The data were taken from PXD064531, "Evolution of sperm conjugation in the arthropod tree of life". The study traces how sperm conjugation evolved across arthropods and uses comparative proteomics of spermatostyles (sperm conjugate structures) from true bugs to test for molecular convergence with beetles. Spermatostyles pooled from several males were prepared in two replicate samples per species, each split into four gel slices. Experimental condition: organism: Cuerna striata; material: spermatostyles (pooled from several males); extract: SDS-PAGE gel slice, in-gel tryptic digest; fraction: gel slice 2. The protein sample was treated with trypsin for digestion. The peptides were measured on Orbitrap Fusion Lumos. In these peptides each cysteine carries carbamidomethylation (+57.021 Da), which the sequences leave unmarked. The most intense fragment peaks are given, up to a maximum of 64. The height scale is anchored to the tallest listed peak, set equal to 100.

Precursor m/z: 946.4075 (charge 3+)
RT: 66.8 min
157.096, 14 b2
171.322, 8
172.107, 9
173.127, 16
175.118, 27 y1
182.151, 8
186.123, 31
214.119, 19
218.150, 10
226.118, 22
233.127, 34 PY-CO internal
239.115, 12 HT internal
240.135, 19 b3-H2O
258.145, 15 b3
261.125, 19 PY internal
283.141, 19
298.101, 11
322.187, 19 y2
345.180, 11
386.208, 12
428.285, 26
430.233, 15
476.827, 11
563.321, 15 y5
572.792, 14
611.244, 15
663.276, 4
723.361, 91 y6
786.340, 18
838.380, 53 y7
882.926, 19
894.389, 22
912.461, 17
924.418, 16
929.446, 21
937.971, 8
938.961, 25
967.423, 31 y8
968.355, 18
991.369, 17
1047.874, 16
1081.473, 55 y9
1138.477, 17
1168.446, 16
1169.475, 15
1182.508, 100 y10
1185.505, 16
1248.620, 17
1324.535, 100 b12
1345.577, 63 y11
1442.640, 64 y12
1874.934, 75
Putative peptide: GVTVCHMHTEGDAPYTNEDCAGIFR (0.99)
Calculated monoisotopic mass: 2836.2003 Da
Precursor error: +0.1 ppm
Bond coverage: 13 of 24
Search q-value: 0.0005